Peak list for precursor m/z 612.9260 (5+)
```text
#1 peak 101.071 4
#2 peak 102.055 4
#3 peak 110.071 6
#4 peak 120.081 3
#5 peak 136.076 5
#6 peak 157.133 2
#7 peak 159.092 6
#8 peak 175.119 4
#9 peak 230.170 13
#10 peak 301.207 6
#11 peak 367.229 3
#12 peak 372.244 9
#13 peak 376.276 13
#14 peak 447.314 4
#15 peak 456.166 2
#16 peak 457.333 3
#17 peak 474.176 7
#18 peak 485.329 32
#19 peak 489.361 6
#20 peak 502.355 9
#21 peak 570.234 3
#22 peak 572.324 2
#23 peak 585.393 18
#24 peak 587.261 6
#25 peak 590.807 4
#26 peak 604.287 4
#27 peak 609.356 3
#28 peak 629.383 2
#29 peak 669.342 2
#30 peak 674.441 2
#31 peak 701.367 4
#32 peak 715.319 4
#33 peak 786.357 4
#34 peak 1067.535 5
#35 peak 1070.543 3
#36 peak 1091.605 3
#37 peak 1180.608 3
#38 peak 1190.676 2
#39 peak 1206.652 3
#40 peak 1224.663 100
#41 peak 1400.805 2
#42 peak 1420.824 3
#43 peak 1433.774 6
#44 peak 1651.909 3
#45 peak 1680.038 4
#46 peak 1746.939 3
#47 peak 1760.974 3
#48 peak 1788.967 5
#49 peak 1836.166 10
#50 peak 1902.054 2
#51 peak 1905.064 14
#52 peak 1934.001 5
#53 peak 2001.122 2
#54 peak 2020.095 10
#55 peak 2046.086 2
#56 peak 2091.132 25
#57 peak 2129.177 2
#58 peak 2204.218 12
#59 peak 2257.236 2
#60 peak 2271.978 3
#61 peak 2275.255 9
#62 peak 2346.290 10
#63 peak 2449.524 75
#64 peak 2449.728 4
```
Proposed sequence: QC[Carbamidomethyl]ANLQAAIADAEQRGEMALK[TMT6plex]DAK[TMT6plex]
Assignment confidence: good, 90%
Formula: C122[13C]8H220N36[15N]2O42S2
Monoisotopic mass: 3059.5898 Da
Mass error: +1.3 ppm
Cleavages seen: 11 of 23
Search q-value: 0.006
Order not fixed by the main ion series: Q1-N4, A12-R15, G16-D22
What each peak is: 376.276 y1, 447.314 y2, 1420.824 y9, 1905.064 y13, 2020.095 y14, 2091.132 y15, 2204.218 y16, 2275.255 y17, 2346.290 y18, 474.176 b4, 587.261 b5, 715.319 b6, 786.357 b7, 2257.236 y17-H2O, 456.166 b4-H2O, 570.234 b5-NH3, 101.071 a1, 102.055 immonium E, 230.170 intact tag

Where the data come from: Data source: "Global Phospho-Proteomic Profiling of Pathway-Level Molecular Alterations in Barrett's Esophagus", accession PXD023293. The sample was sourced from Homo sapiens. The sample: material: esophageal biopsy; multiplexed: Barrett's esophagus, paired adjacent normal and non-Barrett's control biopsies. The proteins underwent trypsin digestion. The experiment used Q Exactive HF-X as its mass spectrometer. The peak lists were processed by MaxQuant, which moves fragments of known charge to their 1+ m/z.